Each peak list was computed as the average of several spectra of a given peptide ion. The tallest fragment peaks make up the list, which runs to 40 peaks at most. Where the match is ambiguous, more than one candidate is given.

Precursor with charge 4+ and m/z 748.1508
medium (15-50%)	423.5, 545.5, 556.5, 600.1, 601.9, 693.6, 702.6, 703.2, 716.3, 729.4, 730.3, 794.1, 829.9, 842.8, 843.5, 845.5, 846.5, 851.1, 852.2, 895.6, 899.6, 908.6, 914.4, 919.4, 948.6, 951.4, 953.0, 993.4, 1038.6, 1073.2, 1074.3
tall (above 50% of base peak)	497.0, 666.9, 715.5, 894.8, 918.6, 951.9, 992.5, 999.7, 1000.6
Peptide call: HVERPIIFPISNPTTLMEAKPDQIDK (confidence 99%)
PTMs: none
Formula: C134H217N35O40S
Explained intensity: 76%
Backbone bonds with an ion: 15 of 25
Taxon: Schizosaccharomyces pombe
Order not shown by the fragments: E3-I7, P13-T15, M17-E18, P21-D22, Q23-D25
Peak labels:
423.5: b7²⁺
497.0: b8²⁺
545.5: b9²⁺
601.9: b10²⁺
666.9: y18³⁺
702.6: b12²⁺
715.5: y6
794.1: y14²⁺
829.9: b22³⁺
843.5: y7
845.5: b7
846.5: b7 iso1
851.1: y15²⁺
852.2: b15²⁺
894.8: y16²⁺
899.6: b16-H2O²⁺
908.6: b16²⁺
914.4: y8
918.6: y24³⁺
948.6: b25³⁺
951.4: y17²⁺
951.9: y25³⁺
992.5: b8
993.4: b8 iso1
999.7: y18²⁺
1038.6: b18²⁺
1073.2: y19²⁺
1074.3: b19²⁺

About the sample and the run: Source species: Schizosaccharomyces pombe. MS/MS fragmentation: CID. Fragment m/z values are accurate only to about 0.5.